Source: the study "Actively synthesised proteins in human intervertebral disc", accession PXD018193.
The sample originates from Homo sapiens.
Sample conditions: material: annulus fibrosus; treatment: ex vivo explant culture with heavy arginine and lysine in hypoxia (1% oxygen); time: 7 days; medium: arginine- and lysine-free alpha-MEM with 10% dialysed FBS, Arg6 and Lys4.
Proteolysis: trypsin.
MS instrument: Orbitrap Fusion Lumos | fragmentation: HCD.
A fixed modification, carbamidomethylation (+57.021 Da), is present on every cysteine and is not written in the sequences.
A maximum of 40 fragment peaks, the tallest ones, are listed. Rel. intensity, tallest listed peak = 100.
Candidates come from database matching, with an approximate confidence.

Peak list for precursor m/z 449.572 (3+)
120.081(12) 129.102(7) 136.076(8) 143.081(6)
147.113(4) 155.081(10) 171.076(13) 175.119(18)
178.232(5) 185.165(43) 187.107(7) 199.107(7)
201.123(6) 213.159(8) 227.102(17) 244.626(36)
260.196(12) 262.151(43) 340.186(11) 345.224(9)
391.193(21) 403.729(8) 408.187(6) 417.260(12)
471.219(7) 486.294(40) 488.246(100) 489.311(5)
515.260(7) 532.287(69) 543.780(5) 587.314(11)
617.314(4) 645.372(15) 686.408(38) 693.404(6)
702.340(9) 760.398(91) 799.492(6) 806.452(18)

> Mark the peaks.
175.12 y1+
262.15 y2+
391.19 y3+
488.25 y4+
244.63 y4++
587.31 y5+
702.34 y6+
417.26 b3+
532.29 b4+
645.37 b5+
760.40 b6+
471.22 y4-NH3+
515.26 b4-NH3+
199.11 int(PE-CO)
227.10 int(PE)
120.08 F immonium

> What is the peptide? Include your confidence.
- RLFN[Deamidated]LDVPESR (99%)

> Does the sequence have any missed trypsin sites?
Missed cleavages: 1; C-terminal to R1.

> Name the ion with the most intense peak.
The ion observed at m/z 488.246 is y4+. It represents the last 4 residues (PESR), charge 1+.

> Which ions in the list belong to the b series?
b3, b4, b5 and b6.